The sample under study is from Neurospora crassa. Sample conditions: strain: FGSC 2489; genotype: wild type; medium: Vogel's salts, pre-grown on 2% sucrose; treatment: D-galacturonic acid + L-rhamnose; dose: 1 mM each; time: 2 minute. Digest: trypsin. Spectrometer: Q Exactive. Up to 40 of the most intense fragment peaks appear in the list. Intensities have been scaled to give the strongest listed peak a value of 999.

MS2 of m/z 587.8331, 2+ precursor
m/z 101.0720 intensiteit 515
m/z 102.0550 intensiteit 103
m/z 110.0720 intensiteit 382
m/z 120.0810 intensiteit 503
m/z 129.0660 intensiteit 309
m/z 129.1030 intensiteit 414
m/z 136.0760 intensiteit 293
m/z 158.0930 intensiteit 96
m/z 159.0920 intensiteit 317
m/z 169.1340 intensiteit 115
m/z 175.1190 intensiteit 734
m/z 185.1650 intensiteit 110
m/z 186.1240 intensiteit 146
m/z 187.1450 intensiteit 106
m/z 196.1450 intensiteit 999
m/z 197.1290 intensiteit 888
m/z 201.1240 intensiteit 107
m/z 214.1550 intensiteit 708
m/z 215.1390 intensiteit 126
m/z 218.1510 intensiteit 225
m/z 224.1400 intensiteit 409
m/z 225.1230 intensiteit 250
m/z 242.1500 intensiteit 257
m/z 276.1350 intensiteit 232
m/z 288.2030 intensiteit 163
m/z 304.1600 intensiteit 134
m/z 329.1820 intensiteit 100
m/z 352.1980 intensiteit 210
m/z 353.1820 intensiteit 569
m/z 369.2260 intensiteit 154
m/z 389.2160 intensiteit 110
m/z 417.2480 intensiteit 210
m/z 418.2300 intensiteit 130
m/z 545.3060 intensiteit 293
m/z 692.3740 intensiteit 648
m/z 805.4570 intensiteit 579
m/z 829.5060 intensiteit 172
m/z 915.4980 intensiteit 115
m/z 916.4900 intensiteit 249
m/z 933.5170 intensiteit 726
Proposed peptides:
1. QIQLFQLER | 0.99
Chemical formula: C53H87N15O15
Error: +0.9 ppm
Cleavages seen: 7 of 8
Peaks accounted for: y1 175.1190; y7 933.5170; a2 214.1550; y5 692.3740; y6 805.4570; b3-NH3 353.1820; a1 101.0720; immonium F 120.0810; b2-H2O 224.1400; y4 545.3060; b2 242.1500; b2-NH3 225.1230; y7-NH3 916.4900; FQ internal 276.1350; y3 417.2480; b3-H2O 352.1980; y2 304.1600; y7-H2O 915.4980; QLF internal 389.2160; immonium E 102.0550; y1-NH3 158.0930